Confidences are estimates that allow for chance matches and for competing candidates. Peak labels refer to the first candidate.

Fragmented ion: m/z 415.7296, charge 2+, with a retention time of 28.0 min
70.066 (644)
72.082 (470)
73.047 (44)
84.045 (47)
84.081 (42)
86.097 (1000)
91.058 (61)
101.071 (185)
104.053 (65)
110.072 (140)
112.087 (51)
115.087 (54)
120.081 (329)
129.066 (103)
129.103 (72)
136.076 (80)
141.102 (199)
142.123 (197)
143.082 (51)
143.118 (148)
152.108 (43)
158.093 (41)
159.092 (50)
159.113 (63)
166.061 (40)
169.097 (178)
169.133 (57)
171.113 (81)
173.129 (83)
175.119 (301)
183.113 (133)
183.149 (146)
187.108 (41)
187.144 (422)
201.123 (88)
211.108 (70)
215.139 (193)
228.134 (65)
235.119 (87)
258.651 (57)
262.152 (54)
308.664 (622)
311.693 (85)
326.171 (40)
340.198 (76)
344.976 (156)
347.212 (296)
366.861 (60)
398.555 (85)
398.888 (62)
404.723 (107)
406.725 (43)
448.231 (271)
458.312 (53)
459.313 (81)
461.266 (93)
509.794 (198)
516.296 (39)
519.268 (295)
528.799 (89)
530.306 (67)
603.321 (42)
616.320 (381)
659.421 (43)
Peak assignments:
175.119  y1
262.152  y2
448.231  y3
519.268  y4
616.320  y5
308.664  y5²⁺
215.139  b2
158.093  y1-NH3
187.144  a2
406.725  precursor-H2O²⁺
141.102  internal PA-CO
169.097  internal PA
70.066  imm(P)
86.097  imm(L/I)
112.087  imm(R-NH3)
159.092  imm(W)
Call: ITPAWSR
Assignment confidence: 0.99
Molecular formula: C38H59N11O10
Precursor error: +0.0 ppm
Share of listed intensity explained: 50%
Cleavages seen: 5 of 6
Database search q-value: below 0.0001
Protein match: Methyltransferase type 11 domain-containing protein (FRAAL0865, Q0RSD1)
Species: Frankia alni
Neutral mass: 829.445 Da

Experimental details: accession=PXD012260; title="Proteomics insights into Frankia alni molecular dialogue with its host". The analysed material came from Frankia alni ACN14a. The sample: strain: ACN14a. Cleavage enzyme: trypsin. Data acquired on Q Exactive.